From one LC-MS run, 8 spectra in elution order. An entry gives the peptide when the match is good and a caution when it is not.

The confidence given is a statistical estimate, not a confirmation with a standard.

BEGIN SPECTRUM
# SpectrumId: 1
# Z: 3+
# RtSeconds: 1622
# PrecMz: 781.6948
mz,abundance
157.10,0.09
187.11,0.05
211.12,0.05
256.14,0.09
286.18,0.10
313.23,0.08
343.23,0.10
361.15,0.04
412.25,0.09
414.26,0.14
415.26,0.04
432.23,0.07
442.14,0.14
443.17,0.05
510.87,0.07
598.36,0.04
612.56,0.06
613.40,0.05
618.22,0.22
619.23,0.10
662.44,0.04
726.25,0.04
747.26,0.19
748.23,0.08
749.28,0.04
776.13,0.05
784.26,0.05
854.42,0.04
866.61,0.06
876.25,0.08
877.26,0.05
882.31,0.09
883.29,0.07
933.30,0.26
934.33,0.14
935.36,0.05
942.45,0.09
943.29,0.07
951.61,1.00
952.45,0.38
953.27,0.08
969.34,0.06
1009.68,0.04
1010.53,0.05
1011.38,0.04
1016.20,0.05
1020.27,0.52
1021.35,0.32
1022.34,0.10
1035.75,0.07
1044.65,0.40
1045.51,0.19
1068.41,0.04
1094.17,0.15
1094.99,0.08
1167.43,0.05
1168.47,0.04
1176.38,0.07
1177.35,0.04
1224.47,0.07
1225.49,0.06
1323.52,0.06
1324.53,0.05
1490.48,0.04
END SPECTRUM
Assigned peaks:
157.10  b2 or y1-H2O
256.14  b3
286.18  y2-H2O
313.23  b4
361.15  y3
414.26  a5 or y4-H2O
432.23  y4
442.14  b5
443.17  b5 iso1
510.87  y10²⁺
618.22  y6
619.23  y6 iso1
662.44  b14²⁺
747.26  y7
748.23  y7 iso1
854.42  b18-H2O²⁺
866.61  y17²⁺
876.25  y8
877.26  y8 iso1
933.30  y9
934.33  y9 iso1
942.45  y19-H2O²⁺
951.61  y19²⁺
1020.27  y10
1021.35  y10 iso1
1044.65  y21²⁺
1094.17  y22²⁺
1167.43  b12
1168.47  b12 iso1
1176.38  y12
1177.35  y12 iso1
1224.47  b13
1225.49  b13 iso1
1323.52  b14
1324.53  b14 iso1
1490.48  y15
Plausible peptides:
- GVVGEP[+15.9949]GP[+15.9949]KGEQGVSGEEGEAGER (confidence 70%)
- another sequence or form (confidence 30%)

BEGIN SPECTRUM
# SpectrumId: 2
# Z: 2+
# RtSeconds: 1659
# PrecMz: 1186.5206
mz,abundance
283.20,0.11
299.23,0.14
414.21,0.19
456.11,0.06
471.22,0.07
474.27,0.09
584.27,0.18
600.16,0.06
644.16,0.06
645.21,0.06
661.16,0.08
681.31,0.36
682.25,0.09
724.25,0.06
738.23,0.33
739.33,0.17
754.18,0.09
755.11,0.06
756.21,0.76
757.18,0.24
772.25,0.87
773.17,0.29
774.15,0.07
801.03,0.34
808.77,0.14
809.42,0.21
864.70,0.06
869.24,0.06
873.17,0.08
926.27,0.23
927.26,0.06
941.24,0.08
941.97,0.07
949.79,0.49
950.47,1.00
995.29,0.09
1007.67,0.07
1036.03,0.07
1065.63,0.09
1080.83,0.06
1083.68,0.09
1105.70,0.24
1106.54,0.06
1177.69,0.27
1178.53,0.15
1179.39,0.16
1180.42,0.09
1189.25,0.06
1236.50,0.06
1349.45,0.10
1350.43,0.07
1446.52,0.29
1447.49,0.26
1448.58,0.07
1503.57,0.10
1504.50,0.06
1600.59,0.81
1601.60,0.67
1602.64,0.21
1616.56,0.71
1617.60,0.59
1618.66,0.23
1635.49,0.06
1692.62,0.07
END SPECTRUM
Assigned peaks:
414.21  y4
456.11  b5-H2O
471.22  y5
474.27  b5
584.27  y6
644.16  b7
681.31  y7
682.25  y7 iso1
724.25  y16²⁺
738.23  y8
739.33  y8 iso1
754.18  b8-H2O
772.25  b8
773.17  b8 iso1
801.03  y18²⁺
809.42  y9
869.24  b9
926.27  b10
927.26  b10 iso1
949.79  y21²⁺
995.29  y11 or a11
1007.67  y22²⁺
1036.03  y23²⁺
1177.69  prec-H2O²⁺
1179.39  y13
1180.42  y13 iso1
1236.50  y14
1349.45  y15 or a15
1446.52  y16
1447.49  y16 iso1
1503.57  y17
1504.50  y17 iso1
1600.59  y18
1601.60  y18 iso1
1616.56  b18-H2O
1617.60  b18-H2O iso1
Plausible peptides:
- GEDGDP[+15.9949]GQPGPP[+15.9949]GPSGEAGPP[+15.9949]GPP[+15.9949]GK (confidence 60%)
- GEDGDPGQP[+15.9949]GPP[+15.9949]GPSGEAGPP[+15.9949]GPP[+15.9949]GK (confidence 5%)
- another sequence or form (confidence 35%)
The site of the modification is ambiguous.

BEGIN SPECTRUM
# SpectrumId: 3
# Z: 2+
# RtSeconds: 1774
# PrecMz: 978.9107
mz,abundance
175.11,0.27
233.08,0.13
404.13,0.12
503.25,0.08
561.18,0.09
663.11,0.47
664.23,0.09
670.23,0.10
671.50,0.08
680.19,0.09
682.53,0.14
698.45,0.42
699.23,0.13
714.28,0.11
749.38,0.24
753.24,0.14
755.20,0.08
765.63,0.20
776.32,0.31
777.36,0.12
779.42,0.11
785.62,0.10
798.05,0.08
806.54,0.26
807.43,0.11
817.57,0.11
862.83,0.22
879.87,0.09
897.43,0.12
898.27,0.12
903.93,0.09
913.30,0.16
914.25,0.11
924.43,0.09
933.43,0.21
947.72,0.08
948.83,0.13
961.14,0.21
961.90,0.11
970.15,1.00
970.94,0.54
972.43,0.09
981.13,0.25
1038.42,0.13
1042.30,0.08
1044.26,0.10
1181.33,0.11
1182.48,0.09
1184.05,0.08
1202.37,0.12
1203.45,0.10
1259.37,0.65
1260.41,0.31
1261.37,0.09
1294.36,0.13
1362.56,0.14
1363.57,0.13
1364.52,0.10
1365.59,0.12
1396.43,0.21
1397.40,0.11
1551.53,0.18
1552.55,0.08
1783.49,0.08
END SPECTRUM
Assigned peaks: none made
Plausible peptides: no confident match

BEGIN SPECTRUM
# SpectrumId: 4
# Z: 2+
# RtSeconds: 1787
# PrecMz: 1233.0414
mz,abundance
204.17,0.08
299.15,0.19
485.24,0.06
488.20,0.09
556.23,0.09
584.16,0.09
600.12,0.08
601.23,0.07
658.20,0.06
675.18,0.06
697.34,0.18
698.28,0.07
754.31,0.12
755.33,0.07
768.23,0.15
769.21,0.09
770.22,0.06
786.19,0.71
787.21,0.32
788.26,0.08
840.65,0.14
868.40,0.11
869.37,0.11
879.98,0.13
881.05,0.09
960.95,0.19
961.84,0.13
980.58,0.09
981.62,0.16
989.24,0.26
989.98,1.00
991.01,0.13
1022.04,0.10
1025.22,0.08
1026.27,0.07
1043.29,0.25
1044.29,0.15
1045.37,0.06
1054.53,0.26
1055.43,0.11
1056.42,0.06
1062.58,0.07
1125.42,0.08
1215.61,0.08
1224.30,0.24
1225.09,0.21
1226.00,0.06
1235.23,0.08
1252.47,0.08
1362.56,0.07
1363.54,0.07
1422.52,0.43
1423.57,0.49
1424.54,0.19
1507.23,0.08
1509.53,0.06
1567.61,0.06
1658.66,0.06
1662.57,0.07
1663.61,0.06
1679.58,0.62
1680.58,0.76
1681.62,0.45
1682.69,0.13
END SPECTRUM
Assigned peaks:
204.17  y2
299.15  y3-H2O
488.20  b5
600.12  y6
658.20  b7
697.34  y7
698.28  y7 iso1
754.31  y8
768.23  b8-H2O
786.19  b8
787.21  b8 iso1
840.65  y18²⁺
868.40  y9
980.58  y21-H2O²⁺ or y10-NH3
989.24  y21²⁺
1025.22  b11-H2O
1043.29  b11
1044.29  b11 iso1
1054.53  y11
1055.43  y11 iso1
1224.30  prec-H2O²⁺
1252.47  y13
1422.52  y15
1509.53  y16
1662.57  y18-NH3
1663.61  y18-NH3 iso1
1679.58  y18
1680.58  y18 iso1
Plausible peptides:
- GEDGEP[+15.9949]GQP[+15.9949]GSP[+15.9949]GPTGENGPP[+15.9949]GP[+15.9949]LGK (confidence 60%)
- GEDGEP[+15.9949]GQP[+15.9949]GSP[+15.9949]GPTGENGP[+15.9949]P[+15.9949]GPLGK (confidence 10%)
- another sequence or form (confidence 30%)
The site of the modification is ambiguous.

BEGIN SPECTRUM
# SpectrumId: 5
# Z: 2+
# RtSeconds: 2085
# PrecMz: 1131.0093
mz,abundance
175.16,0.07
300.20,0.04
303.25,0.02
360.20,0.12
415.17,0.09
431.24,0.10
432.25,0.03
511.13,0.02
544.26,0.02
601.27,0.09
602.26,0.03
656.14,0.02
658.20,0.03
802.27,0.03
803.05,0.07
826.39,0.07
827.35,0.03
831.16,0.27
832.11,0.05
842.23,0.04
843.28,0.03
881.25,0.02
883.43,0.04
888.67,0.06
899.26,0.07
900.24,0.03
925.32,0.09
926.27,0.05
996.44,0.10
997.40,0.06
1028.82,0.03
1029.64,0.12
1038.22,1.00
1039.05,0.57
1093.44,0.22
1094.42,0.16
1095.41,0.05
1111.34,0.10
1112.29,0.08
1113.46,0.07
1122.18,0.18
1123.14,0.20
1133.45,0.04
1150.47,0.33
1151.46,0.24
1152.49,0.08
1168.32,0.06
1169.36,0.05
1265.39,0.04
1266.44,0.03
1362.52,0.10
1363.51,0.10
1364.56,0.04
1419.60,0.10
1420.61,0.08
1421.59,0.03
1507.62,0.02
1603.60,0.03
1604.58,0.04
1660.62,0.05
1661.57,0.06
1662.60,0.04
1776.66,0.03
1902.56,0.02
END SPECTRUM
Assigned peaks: none made
Plausible peptides: no reliable match

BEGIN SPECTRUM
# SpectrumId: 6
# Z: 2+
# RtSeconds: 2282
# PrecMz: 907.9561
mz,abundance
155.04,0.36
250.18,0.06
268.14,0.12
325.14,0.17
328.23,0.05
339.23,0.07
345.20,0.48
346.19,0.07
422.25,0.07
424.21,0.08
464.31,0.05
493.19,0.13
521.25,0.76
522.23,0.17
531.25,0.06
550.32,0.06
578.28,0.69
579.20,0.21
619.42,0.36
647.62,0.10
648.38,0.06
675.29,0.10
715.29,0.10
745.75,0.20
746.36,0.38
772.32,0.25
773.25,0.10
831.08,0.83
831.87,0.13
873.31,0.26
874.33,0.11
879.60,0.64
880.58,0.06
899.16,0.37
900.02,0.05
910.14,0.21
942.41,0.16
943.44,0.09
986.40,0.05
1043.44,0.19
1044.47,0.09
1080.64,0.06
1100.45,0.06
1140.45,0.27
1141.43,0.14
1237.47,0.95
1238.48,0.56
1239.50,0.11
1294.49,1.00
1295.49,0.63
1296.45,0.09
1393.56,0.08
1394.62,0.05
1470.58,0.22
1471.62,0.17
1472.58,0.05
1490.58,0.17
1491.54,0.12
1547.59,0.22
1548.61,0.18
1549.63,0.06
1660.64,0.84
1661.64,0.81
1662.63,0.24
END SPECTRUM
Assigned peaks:
155.04  b2
250.18  b3-H2O
268.14  b3
325.14  b4
328.23  y3-NH3
345.20  y3
422.25  b5
493.19  a6
521.25  b6
522.23  b6 iso1
531.25  y5
550.32  a7
578.28  b7
579.20  b7 iso1
619.42  y13²⁺
647.62  y14²⁺
675.29  b8
715.29  y7
746.36  y16²⁺
772.32  y8 or b9
831.08  y18²⁺
873.31  y9
874.33  y9 iso1
879.60  y19²⁺
899.16  prec-H2O²⁺
942.41  b11
943.44  b11 iso1
986.40  y10
1043.44  y11 or b12
1100.45  b13
1140.45  y12
1141.43  y12 iso1
1237.47  y13
1238.48  y13 iso1
1294.49  y14
1295.49  y14 iso1
1393.56  y15
1394.62  y15 iso1
1470.58  b17
1471.62  b17 iso1
1490.58  y16
1491.54  y16 iso1
1547.59  y17
1548.61  y17 iso1
1660.64  y18
1661.64  y18 iso1
Plausible peptides:
- GPP[+15.9949]GPVGPPGLTGPSGEP[+15.9949]GR (confidence 75%)
- another sequence or form (confidence 25%)

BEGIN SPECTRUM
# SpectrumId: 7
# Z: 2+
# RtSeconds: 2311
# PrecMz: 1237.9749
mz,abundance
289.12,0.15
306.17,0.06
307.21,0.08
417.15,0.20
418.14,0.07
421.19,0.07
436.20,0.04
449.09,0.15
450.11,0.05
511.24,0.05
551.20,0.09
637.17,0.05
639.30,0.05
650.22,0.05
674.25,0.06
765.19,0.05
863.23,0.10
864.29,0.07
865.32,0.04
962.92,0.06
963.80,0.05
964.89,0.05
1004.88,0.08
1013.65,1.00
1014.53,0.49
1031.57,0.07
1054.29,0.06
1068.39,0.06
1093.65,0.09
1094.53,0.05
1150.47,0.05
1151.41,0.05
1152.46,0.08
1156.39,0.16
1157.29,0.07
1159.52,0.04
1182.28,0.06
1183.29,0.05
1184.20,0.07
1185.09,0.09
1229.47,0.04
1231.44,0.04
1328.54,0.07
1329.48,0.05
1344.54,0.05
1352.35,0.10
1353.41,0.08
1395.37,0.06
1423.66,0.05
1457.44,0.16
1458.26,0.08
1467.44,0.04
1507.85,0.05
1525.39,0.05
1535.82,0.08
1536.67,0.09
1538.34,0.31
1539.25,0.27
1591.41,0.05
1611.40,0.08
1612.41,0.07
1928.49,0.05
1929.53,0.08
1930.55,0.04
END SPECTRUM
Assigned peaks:
289.12  b3
307.21  y2
421.19  a4
436.20  y3
449.09  b4
450.11  b4 iso1
551.20  y4
650.22  y5
765.19  y6
863.23  b8
1004.88  y18-H2O²⁺ or y18-NH3²⁺
1013.65  y18²⁺
1054.29  y8
1093.65  y19²⁺
1182.28  y9
1183.29  y9 iso1
1352.35  y11
1353.41  y11 iso1
1467.44  y12
1611.40  y14
1612.41  y14 iso1
Plausible peptides:
- C[+57.0215]GAC[+57.0215]PPGYSGN[+0.9840]GIQC[+57.0215]EDVDEC[+57.0215]K as its M+1 isotope (confidence 80%)
- C[+57.0215]GAC[+57.0215]PPGYSGNGIQ[+0.9840]C[+57.0215]EDVDEC[+57.0215]K as its M+1 isotope (confidence 5%)

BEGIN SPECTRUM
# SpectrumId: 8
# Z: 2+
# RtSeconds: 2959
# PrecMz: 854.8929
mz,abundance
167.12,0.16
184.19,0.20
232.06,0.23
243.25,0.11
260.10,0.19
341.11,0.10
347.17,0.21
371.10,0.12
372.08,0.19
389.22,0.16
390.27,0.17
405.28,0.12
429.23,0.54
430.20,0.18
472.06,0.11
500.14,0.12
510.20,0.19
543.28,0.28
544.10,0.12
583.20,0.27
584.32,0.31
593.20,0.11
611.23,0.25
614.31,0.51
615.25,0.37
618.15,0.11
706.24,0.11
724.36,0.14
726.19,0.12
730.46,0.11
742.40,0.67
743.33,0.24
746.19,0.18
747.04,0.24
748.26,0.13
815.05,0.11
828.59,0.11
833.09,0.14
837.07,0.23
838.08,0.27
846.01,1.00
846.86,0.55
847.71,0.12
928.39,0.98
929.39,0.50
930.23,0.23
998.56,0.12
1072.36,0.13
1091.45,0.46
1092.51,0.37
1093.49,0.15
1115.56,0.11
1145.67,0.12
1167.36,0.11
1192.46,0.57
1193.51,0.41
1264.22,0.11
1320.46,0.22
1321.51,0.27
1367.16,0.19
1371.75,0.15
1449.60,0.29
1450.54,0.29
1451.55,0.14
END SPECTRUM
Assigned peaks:
167.12  y1-H2O
232.06  a2
260.10  b2
371.10  b3-H2O
372.08  b3-NH3
389.22  b3
429.23  y3
430.20  y3 iso1
500.14  b4-NH3
543.28  y4
544.10  y4 iso1
614.31  y5
618.15  b5
724.36  y6-H2O
742.40  y6
743.33  y6 iso1
846.01  prec-H2O²⁺
928.39  y7
929.39  y7 iso1
1091.45  y8
1092.51  y8 iso1
1192.46  y9
1193.51  y9 iso1
1320.46  y10
1449.60  y11
1450.54  y11 iso1
Plausible peptides:
- QMEQTYWQANPFR[+10.0083] (confidence 99%)
Precursor error: +0.6 ppm

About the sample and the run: The sample was prepared from Sus scrofa domesticus. Explants homogenized in Tris with inhibitors, reduced with DTT, alkylated with iodoacetamide, GuHCl resuspension, trypsin digestion, C18 SPE; nanoLC on 50 cm EASY-Spray C18, 60 min gradient, Orbitrap Fusion Lumos DDA with CID ion-trap MS2. Sample details: material: articular cartilage explant; medium: SILAC DMEM with 10% dialyzed FBS, heavy arginine and lysine. Digested with trypsin. The spectra come from Orbitrap Fusion Lumos, and fragmentation was by HCD. Fragment tolerance: 0.5 m/z.